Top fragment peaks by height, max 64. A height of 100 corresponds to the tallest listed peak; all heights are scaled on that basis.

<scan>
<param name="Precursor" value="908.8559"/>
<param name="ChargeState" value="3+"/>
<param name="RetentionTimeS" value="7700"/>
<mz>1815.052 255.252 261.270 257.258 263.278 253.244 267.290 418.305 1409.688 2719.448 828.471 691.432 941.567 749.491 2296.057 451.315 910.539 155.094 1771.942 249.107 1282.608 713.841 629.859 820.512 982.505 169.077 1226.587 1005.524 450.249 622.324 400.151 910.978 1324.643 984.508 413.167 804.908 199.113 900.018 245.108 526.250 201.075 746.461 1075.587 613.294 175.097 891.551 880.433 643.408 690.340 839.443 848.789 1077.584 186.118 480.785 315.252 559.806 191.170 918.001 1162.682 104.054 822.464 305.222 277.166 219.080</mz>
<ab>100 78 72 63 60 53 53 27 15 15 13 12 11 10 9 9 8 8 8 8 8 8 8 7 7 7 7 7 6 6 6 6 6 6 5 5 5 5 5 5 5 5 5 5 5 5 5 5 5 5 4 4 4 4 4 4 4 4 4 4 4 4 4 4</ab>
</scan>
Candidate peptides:
1) (tmtpro)-LPQGQLPEGELPAQAAAGAGIK(tmtpro): very likely, 90%
Modified residues: a TMTpro tag on the N-terminus and a TMTpro tag on K22
Formula: C109[13C]14H204N28[15N]4O36
Monoisotopic mass: 2723.5467 Da
Matched intensity: 11%
Protein match: Protein AHNAK2 isoform X2 (Ahnak2, A0A9J7FZR3)
Order not shown by the fragments: P2-Q3, G4-Q5, P7-L11, P12-A15, G18-I21
Peak labels:
418.305  b1
828.471  b5
941.567  b6
749.491  y5
451.315  y1
629.859  y11^2
820.512  y6
891.551  y7
643.408  b3

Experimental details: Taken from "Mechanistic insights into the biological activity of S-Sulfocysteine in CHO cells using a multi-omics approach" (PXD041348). Species sampled: Cricetulus griseus. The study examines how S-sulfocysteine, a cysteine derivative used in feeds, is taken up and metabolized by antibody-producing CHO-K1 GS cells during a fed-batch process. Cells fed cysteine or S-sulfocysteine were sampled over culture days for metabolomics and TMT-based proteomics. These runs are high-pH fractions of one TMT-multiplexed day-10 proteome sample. The sample: run type: fraction series; strain: CHO-K1 GS; material: cells; extract: tryptic peptides, high pH reversed-phase fraction; fraction: fraction 3. Cleavage enzyme: trypsin. The mass spectrometer used for acquisition was timsTOF Pro.